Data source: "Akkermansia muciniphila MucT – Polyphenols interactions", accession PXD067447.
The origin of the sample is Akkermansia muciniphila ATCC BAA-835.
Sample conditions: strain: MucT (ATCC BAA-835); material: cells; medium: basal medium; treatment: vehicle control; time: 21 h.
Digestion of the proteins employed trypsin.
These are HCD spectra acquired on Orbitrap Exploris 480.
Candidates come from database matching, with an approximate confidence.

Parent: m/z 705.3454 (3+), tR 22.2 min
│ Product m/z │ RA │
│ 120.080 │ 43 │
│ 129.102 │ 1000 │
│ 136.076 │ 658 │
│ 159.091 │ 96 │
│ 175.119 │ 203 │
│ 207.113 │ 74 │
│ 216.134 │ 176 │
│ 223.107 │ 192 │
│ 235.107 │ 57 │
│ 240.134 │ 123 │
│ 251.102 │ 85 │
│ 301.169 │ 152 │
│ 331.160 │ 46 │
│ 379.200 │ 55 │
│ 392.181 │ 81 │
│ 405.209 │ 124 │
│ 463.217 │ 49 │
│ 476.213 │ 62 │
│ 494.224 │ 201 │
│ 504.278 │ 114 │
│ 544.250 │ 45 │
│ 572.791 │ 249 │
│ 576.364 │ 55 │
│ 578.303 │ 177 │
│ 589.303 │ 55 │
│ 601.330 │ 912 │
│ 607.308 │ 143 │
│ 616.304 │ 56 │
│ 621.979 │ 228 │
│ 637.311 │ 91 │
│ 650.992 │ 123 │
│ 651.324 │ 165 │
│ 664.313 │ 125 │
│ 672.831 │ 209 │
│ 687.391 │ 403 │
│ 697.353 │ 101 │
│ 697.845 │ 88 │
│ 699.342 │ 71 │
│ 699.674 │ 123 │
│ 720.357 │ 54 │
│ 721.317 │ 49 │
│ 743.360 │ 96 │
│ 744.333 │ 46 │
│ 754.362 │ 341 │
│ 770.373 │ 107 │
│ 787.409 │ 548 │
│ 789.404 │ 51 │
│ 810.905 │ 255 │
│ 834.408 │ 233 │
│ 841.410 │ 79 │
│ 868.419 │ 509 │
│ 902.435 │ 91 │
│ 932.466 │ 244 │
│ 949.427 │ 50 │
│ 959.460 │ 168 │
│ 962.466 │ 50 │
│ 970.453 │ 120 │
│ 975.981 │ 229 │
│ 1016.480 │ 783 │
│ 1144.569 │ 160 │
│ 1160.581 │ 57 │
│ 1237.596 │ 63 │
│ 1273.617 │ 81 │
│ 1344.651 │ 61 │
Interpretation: YSKDLYAEKGGDWPVTER [very strong]
Elemental formula: C95H140N24O31
Theoretical neutral mass: 2113.0116 Da
Share of listed intensity explained: 75%
Backbone bonds with an ion: 16 of 17
Protein: PpiC-type peptidyl-prolyl cis-trans isomerase (Amuc_0289, B2UMS5)
Taxon: Akkermansia muciniphila
Neutral mass: 2113.014 Da
Annotation:
ion	m/z
y(5)	601.330
y(9)	1016.480
immonium Y	136.076
y(6)	787.409
y(15)++	868.419
y(13)++	754.362
y(14)++	810.905
y(10)++	572.791
y(16)++	932.466
y(17)++	975.981
y(16)+++	621.979
y(12)++	672.831
y(1)	175.119
b(4)	494.224
a(2)	223.107
internal SK	216.134
y(8)	959.460
y(17)+++ iso1	651.324
y(10)	1144.569
y(5)++	301.169
b(5)	607.308
b(12)++	664.313
y(3)	405.209
parent-NH3+++	699.674
y(17)+++	650.992
b(8)	970.453
y(4)	504.278
b(6)	770.373
immonium W	159.091
y(7)	902.435
y(11)++	637.311
b(2)	251.102
internal DLY	392.181
y(11)	1273.617
b(7)	841.410
internal YA-CO	207.113
parent-H2O+++	699.342
b(4)-H2O	476.213
y(12)	1344.651
internal YA	235.107
b(5)-H2O	589.303
b(3)	379.200
internal DLYA	463.217
internal SKD	331.160